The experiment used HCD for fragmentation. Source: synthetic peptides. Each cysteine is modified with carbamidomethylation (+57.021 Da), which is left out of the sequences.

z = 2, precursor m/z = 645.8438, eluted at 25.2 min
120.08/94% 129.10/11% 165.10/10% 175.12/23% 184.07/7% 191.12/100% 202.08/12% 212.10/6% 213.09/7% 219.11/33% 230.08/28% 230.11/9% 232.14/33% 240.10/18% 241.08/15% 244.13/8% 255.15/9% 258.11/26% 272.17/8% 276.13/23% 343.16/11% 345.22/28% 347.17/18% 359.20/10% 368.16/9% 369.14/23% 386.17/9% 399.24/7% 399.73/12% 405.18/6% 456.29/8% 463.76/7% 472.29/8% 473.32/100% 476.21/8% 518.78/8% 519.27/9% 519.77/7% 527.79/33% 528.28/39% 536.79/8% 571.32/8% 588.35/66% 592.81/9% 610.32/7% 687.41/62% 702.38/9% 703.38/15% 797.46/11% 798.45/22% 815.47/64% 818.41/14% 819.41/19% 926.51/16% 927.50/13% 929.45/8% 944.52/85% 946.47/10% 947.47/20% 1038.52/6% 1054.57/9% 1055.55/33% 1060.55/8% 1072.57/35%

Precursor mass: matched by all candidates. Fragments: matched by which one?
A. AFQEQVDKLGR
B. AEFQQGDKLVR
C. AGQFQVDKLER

Which one? A, AFQEQVDKLGR.

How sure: high
Fragment annotation: 120.08 imm F, 175.12 y1, 191.12 a2, 219.11 b2, 230.11 internal-QE-CO, 232.14 y2, 240.10 internal-QE-H2O, 244.13 internal-DK, 258.11 internal-QE, 276.13 internal-FQ, 345.22 y3, 347.17 b3, 368.16 internal-QEQ-H2O, 386.17 internal-QEQ, 399.24 y7-H2O^2+, 399.73 y7-NH3^2+, 405.18 internal-FQE, 456.29 y4-NH3, 463.76 y8-H2O^2+, 473.32 y4, 476.21 b4, 527.79 y9-H2O^2+, 528.28 y9-NH3^2+, 536.79 y9^2+, 571.32 y5-NH3, 588.35 y5, 610.32 y10^2+, 687.41 y6, 797.46 y7-H2O, 798.45 y7-NH3, 815.47 y7, 926.51 y8-H2O, 927.50 y8-NH3, 944.52 y8, 946.47 b8, 1054.57 y9-H2O, 1055.55 y9-NH3, 1072.57 y9